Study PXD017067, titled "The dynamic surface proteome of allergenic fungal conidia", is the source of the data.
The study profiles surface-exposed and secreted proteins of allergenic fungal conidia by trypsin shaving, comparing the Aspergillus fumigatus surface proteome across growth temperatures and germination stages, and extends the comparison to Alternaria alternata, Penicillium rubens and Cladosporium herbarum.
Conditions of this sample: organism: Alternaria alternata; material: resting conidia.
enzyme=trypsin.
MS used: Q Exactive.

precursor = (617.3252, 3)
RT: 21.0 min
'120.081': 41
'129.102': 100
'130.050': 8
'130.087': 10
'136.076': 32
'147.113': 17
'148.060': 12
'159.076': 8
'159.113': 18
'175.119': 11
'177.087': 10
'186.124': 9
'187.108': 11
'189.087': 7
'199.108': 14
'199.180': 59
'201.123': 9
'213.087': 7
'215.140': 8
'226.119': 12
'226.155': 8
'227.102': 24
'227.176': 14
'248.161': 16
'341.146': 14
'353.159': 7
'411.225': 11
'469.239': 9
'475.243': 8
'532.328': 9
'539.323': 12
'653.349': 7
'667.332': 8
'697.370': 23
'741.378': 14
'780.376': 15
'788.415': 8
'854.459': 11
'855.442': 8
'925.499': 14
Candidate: LLDDPENKALSDKYTK (0.99)
Molecular formula: C81H132N20O29; Calculated monoisotopic mass: 1848.9469 Da; Precursor error: +3.7 ppm; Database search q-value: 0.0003
Peaks accounted for: 129.102 -> y(1)-H2O+; 130.087 -> y(1)-NH3+; 136.076 -> Imm-Y; 147.113 -> y(1)+; 199.180 -> a(2)+; 227.176 -> b(2)+; 248.161 -> y(2)+; 341.146 -> internal PEN; 411.225 -> y(3)+; 469.239 -> internal PENK; 539.323 -> y(4)+; 697.370 -> y(12)++; 741.378 -> y(6)+; 854.459 -> y(7)+; 925.499 -> y(8)+